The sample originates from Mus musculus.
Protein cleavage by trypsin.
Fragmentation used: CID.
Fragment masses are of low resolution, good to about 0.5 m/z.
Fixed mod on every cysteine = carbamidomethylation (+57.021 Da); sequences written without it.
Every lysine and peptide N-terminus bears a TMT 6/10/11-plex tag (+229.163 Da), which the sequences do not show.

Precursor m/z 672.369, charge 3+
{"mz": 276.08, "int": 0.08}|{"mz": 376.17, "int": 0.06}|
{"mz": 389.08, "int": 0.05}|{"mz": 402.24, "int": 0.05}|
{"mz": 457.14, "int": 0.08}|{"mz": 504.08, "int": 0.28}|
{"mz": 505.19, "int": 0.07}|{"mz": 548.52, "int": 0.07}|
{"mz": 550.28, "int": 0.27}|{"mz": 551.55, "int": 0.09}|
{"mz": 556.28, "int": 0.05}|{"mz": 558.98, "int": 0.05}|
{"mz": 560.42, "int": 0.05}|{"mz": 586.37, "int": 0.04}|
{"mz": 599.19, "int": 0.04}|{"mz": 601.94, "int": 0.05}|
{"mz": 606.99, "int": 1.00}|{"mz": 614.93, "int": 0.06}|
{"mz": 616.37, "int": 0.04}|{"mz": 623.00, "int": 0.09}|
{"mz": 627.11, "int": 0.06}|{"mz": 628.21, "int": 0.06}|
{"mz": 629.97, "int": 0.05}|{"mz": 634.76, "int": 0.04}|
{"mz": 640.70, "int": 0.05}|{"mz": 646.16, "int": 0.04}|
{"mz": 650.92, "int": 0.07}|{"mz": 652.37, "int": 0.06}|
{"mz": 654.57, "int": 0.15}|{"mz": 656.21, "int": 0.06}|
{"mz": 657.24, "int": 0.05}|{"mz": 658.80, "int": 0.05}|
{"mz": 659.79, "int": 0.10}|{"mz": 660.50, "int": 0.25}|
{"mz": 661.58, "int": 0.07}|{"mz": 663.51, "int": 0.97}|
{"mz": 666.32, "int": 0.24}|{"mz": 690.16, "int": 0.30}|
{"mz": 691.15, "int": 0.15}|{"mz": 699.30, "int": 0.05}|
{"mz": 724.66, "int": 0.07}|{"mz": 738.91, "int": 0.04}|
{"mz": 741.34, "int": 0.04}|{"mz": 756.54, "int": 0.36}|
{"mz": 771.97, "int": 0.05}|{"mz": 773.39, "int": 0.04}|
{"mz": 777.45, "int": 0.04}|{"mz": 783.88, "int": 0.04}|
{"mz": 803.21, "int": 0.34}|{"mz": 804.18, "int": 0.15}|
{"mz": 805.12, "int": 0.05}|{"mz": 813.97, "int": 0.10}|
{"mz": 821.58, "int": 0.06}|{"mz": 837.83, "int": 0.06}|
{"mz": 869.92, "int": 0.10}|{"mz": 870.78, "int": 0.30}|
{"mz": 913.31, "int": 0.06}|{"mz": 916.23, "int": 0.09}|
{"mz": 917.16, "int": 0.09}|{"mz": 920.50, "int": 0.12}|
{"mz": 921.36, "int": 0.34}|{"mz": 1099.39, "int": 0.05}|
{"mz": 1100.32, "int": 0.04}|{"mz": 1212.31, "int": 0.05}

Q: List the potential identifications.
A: VGAVAGNDWIIWDITR
How sure: secure

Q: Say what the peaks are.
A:
276.08: y2
389.08: y3
504.08: y4
690.16: y5
803.21: y6
916.23: y7
551.55: y8^2
457.14: b3
556.28: b4
913.31: b8
1099.39: b9
550.28: b9^2
606.99: b10^2
663.51: b11^2
756.54: b12^2
813.97: b13^2
870.78: b14^2
921.36: b15^2
599.19: a5
656.21: a6
505.19: y4+i
691.15: y5+i
804.18: y6+i
1100.32: b9+i

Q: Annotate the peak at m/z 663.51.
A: Identity of m/z 663.51: b11^2 - the first 11 residues (VGAVAGNDWII), charge 2+.

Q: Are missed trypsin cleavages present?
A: Missed cleavages: none.

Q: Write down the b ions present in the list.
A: b3, b4, b8, b9, b10, b11, b12, b13, b14 and b15.

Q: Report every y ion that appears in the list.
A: y2, y3, y4, y5, y6, y7 and y8.